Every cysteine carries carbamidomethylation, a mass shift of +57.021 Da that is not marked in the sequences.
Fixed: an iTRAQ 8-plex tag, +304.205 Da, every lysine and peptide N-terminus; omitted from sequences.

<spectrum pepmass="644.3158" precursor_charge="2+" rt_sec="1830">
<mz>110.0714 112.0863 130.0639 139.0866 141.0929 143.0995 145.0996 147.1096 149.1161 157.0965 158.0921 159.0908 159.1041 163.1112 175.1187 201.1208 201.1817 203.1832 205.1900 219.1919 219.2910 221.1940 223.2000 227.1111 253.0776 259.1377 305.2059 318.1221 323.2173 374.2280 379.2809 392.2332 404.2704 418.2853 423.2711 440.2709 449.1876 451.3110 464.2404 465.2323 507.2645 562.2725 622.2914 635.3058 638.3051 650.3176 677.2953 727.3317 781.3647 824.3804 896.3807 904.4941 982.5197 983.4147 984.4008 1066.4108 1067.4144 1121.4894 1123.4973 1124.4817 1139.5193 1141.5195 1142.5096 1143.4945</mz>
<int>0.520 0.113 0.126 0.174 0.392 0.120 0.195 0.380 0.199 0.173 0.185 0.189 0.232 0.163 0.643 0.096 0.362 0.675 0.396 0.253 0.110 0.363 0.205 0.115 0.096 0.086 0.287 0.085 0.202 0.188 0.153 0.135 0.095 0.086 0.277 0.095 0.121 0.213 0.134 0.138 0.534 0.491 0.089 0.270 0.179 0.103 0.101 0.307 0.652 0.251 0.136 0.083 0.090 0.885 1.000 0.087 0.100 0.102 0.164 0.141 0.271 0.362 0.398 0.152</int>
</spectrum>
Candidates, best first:
- SDMWTSTR | very strong
Calculated mass: 1286.6232 Da
Share of listed intensity explained: 18%
Bond coverage: 5 of 7
From protein: Apple domain-containing protein (C7M84_019268, A0A423SF89)
Residues: 320-327
Organism: Penaeus vannamei
Measured neutral mass: 1286.617 Da
Labelled peaks:
112.0863,Imm-R-NH3
158.0921,y1-NH3
159.0908,Imm-W
175.1187,y1
259.1377,y2-NH3
464.2404,y4
507.2645,b2
635.3058,precursor-H2O²⁺
638.3051,b3
650.3176,y5
824.3804,b4
896.3807,y7

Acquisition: The sample was sourced from Penaeus vannamei. Experimental condition: material: hepatopancreas; treatment: white spot syndrome virus infection; time: 12 h post infection. Proteolysis: trypsin. Data were collected on Q Exactive HF.